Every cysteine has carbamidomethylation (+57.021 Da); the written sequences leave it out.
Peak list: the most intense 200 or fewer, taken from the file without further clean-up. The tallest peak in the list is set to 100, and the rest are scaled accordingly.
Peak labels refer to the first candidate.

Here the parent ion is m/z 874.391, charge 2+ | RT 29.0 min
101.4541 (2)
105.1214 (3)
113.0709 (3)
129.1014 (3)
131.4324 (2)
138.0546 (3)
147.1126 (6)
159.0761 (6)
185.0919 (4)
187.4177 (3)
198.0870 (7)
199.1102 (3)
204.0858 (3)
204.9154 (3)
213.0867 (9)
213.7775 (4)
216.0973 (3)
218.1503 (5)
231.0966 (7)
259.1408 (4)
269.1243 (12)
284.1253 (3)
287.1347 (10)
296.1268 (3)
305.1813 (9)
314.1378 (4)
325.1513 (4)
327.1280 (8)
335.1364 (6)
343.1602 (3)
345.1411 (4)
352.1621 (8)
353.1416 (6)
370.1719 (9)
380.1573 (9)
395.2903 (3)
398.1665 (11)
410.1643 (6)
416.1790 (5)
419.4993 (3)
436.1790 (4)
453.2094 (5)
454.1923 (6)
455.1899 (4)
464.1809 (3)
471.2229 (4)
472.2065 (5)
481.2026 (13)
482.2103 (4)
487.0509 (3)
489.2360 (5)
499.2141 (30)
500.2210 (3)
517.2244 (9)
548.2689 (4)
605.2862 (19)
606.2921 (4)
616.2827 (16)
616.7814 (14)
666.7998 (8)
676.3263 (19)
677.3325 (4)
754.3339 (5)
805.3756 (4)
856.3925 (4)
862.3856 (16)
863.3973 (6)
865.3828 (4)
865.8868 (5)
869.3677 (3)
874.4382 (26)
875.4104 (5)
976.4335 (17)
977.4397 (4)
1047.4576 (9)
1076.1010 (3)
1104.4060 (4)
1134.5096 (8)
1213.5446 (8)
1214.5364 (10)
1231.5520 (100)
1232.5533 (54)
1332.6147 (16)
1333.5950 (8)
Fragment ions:
| m/z | ion |
|---|---|
| 1231.55 | y14 |
| 1232.55 | y14+i |
| 499.21 | b6-H2O |
| 676.33 | y8 |
| 605.29 | y7 |
| 976.43 | y11 |
| 862.39 | y10 |
| 1332.61 | y15 |
| 616.28 | y14(2+) |
| 616.78 | y14(2+)+i |
| 269.12 | b4-H2O |
| 398.17 | b5-H2O |
| 1214.54 | y14-NH3 |
| 287.13 | b4 |
| 517.22 | b6 |
| 305.18 | y3 |
| 213.09 | internal TE-H2O |
| 370.17 | internal PSAN |
| 1047.46 | y12 |
| 1134.51 | y13 |
| 1213.54 | y14-H2O |
| 666.80 | y15(2+) |
| 231.10 | internal TE |
| 198.09 | internal GGT-H2O |
| 159.08 | internal GT |
| 147.11 | y1 |
| 416.18 | b5 |
| 754.33 | b9-H2O |
| 865.89 | precursor-NH3(2+) |
| 218.15 | y2 |
| 977.44 | y11+i |
| 606.29 | y7+i |
| 185.09 | internal PS |
| 548.27 | y6 |
| 259.14 | a4 |
| 865.38 | precursor-H2O(2+) |
| 345.14 | internal GGTE |
| 677.33 | y8+i |
| 805.38 | y9 |
| 500.22 | b6-H2O+i |
| 869.37 | b10-NH3 |
| 216.10 | internal GGT |
| 129.10 | y1-H2O |
Proposed peptide: AGGTETPSANGEAGGGESAK
P(correct): 99%
Formula: C68H110N22O32 | Calculated mass: 1746.7656 Da | Explained intensity: 71% | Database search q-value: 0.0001 | Source protein: DnaJ homolog subfamily B member 12 (Dnajb12, Q9QYI4) | Location: 74-93 | Order not fixed by the main ion series: A1-T4, G15-E17

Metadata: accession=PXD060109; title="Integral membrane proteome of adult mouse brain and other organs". Organism of origin: Mus musculus. Experimental condition: genotype: wild type; material: intestine; extract: integral membrane fraction (carbonate-extracted); time: adult. The digest was prepared with trypsin.